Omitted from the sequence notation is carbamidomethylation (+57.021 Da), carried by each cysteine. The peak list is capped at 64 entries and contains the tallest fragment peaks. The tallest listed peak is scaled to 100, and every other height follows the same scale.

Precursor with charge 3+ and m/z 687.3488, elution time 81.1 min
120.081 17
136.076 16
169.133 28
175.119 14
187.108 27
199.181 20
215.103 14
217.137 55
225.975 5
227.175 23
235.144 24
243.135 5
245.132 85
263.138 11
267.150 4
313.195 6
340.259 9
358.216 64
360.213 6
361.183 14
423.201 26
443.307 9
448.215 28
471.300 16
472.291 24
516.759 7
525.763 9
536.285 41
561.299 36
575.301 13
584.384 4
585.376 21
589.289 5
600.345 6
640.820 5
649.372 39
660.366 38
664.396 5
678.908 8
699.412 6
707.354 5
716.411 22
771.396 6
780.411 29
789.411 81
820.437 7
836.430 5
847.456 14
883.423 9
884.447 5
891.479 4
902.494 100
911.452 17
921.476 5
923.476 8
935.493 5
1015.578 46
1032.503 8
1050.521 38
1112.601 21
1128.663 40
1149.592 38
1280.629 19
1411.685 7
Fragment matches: y1 at 175.119 | y3 at 423.201 | y4 at 536.285 | y5 at 649.372 | y6 at 780.411 | y7 at 911.452 | y15^2 at 923.476 | b2 at 215.103 | b6 at 707.354 | b7 at 820.437 | b8 at 921.476 | b9 at 1050.521 | b9^2 at 525.763 | b10 at 1149.592 | b10^2 at 575.301 | b11 at 1280.629 | b11^2 at 640.820 | b12 at 1411.685 | y4-CH4SO at 472.291 | y5-CH4SO at 585.376 | y6-CH4SO at 716.411 | y7-CH4SO at 847.456 | y15-CH4SO^2 at 891.479 | b9-H2O at 1032.503 | b9-H2O^2 at 516.759 | a2 at 187.108
Match: DVIQNHLTEVMMLLTM[Oxidation]R
Certainty: 0.99
Modified residues: oxidation on M16
Chemical formula: C87H150N24O27S3
Monoisotopic mass: 2059.0264 Da
Precursor mass error: -0.9 ppm
Share of listed intensity explained: 35%
Bonds covered: 11 of 16
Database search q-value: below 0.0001
Order not shown by the fragments: D1-V2, I3-H6, T15-M16
Probable co-eluting peptide: LMLLLEVISGER/2 at m/z 686.90, with b2 at 245.132 | b3 at 358.216 | y3 at 361.183 | y4 at 448.215 | b4 at 471.300 | y5 at 561.299 | b5 at 584.384 | y6 at 660.366 | y7 at 789.411 | y8 at 902.494 | y9 at 1015.578 | y10 at 1128.663

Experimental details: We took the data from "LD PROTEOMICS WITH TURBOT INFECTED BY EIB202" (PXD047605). Species of origin: Scophthalmus maximus. The sample: material: liver lipid droplets; time: 48 hours post-injection; treatment: PBS injection (control). The peptides result from digestion with trypsin. MS2 spectra: HCD, acquired on Q Exactive HF.